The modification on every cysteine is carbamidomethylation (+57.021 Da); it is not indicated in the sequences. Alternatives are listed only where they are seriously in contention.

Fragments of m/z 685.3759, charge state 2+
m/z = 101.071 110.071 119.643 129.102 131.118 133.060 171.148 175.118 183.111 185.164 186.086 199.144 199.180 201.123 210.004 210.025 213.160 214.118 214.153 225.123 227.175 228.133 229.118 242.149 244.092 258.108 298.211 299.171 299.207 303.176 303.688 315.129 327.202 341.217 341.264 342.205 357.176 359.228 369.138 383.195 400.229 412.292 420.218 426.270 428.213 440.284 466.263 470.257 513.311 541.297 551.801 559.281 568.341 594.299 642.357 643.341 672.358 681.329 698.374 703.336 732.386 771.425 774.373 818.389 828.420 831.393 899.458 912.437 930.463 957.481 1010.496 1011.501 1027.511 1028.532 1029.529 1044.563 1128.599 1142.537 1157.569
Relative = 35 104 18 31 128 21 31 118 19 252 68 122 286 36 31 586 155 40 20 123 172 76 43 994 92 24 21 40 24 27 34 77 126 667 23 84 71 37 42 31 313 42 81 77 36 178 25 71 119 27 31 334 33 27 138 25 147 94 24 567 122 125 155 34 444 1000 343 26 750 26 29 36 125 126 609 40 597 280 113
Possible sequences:
1. IQVVVGAPGETGSR (0.99)
Molecular formula: C58H100N18O20
Calculated monoisotopic mass: 1368.7361 Da
Error: +0.8 ppm
Matched intensity: 52%
Cleavages seen: 8 of 13
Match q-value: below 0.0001
Protein: 6-deoxyerythronolide-B synthase (RAM_03175, A0A9R0NRA2)
Measured neutral mass: 1368.737 Da
Peak labels: [(101.07, "Q immonium"), (171.15, "int. VV-28"), (175.12, "y1"), (199.14, "int. VV"), (214.15, "a2"), (225.12, "b2-17"), (228.13, "int. QV"), (242.15, "b2"), (298.21, "int. VVV"), (327.20, "int. QVV"), (341.22, "b3"), (412.29, "a4"), (420.22, "y4"), (426.27, "int. QVVV"), (440.28, "b4"), (703.34, "y7"), (774.37, "y8"), (831.39, "y9"), (930.46, "y10"), (1029.53, "y11"), (1128.60, "y12")]
Another precursor seems to contribute: VIEEQVIPASER [z=2] - b2 213.16, y5 559.28, b6 698.37, y9 1028.53, y10 1157.57

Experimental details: Sample species: Amycolatopsis mediterranei S699. Sample details: material: cells. Protein digestion was performed with trypsin. The mass spectrometer used for acquisition was Q Exactive.